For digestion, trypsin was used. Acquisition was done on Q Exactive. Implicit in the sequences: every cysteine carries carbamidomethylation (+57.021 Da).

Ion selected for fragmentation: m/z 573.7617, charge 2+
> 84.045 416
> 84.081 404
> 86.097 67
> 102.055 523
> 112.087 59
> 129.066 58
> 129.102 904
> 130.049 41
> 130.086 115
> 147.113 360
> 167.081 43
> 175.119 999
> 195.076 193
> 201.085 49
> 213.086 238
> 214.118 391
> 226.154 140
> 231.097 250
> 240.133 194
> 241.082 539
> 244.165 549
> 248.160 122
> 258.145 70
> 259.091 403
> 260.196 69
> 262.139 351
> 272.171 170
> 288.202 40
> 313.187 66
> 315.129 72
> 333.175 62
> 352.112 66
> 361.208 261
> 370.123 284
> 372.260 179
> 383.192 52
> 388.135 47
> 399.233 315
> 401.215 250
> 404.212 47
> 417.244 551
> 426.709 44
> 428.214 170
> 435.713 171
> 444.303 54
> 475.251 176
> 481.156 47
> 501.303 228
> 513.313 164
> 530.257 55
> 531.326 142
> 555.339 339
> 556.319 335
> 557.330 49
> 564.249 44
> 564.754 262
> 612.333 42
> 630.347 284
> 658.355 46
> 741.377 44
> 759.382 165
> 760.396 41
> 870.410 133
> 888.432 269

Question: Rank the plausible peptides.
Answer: EEEEEEKPK 99%

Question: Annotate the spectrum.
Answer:
84.045 → imm. E-18
84.081 → imm. K-17
102.055 → a1
129.102 → y1-18
130.086 → y1-17
147.113 → y1
226.154 → y2-18
231.097 → a2
241.082 → b2-18
244.165 → y2
259.091 → b2
370.123 → b3-18
372.260 → y3
388.135 → b3
435.713 → y7-18^2
501.303 → y4
564.754 → prec-18^2
612.333 → y5-18
630.347 → y5
741.377 → y6-18
759.382 → y6
870.410 → y7-18
888.432 → y7

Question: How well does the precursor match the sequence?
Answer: Error in ppm: 0.0 (calculated m/z 573.7617).

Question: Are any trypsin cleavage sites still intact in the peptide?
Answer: Zero missed sites.